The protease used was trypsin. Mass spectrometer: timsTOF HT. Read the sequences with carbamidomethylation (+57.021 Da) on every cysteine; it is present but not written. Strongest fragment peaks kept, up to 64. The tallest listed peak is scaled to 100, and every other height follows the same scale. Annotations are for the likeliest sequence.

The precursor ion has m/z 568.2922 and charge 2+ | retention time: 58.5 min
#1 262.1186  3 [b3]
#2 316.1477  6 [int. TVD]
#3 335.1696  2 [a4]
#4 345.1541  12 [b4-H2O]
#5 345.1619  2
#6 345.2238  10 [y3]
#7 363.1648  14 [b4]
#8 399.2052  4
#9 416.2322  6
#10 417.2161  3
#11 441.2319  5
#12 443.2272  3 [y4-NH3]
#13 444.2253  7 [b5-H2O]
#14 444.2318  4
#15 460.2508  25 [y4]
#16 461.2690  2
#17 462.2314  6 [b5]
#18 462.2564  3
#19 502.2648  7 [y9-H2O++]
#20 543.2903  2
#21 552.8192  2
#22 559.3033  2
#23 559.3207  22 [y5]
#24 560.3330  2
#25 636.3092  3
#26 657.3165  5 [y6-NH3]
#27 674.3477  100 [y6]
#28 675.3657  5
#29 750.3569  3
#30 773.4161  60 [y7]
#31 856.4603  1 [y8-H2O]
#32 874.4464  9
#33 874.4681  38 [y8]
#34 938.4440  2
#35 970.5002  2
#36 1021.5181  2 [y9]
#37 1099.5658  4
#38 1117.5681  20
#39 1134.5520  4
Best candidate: GGFTVDVN(deam)GIR, confident
Mods: deamidation on N8; Chemical formula: C49H78N14O17; Monoisotopic mass: 1134.5669 Da; Precursor error: +2.6 ppm; Explained intensity: 78%; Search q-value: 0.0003; Neutral mass: 1134.570 Da; Order taken from the database: G9-R11